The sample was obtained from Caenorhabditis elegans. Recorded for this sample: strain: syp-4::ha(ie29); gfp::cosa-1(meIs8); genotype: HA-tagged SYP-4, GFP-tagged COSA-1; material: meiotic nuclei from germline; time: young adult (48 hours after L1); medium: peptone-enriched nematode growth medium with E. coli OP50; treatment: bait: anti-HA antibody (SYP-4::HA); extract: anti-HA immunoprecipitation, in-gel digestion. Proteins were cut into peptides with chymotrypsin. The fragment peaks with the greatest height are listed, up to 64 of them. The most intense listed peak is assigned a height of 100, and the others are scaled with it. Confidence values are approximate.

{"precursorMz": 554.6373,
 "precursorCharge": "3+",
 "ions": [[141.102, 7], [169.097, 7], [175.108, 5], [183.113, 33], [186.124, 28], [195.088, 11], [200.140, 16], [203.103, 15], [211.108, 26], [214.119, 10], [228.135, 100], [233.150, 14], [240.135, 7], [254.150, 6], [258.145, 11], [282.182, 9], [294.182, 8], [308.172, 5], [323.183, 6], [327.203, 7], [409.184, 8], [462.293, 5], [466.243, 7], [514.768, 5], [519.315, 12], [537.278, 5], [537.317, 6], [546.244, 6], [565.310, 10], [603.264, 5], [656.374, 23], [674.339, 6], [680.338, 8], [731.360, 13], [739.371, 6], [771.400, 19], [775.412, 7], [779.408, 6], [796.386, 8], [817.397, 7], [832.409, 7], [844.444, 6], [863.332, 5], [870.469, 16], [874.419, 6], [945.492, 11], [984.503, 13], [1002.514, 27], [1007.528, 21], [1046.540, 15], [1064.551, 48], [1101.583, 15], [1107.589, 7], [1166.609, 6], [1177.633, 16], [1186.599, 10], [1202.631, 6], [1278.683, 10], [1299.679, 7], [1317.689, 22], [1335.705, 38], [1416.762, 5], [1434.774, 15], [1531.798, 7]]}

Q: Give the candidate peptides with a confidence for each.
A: LNVGTIGHVDHGKTTL
Confidence: 99%

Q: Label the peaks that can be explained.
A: {"175.108": "int TT-CO", "186.124": "int GK", "195.088": "int GH", "200.140": "a2", "203.103": "int TT", "211.108": "b2-NH3", "214.119": "int NV", "228.135": "b2", "233.150": "y2", "240.135": "int VGT-H2O", "258.145": "int VGT", "308.172": "int IGH", "323.183": "int HGK", "327.203": "b3", "409.184": "int GHVD", "462.293": "y4", "519.315": "y5", "656.374": "y6", "771.400": "y7", "775.412": "b8-NH3", "870.469": "y8", "1007.528": "y9", "1046.540": "y10-H2O", "1064.551": "y10", "1177.633": "y11", "1278.683": "y12", "1317.689": "y13-H2O", "1335.705": "y13", "1416.762": "y14-H2O", "1434.774": "y14", "1531.798": "y15-NH3"}

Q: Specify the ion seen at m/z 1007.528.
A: The peak at m/z 1007.528 is the ion y9, which here means the last 9 residues (HVDHGKTTL), charge 1+.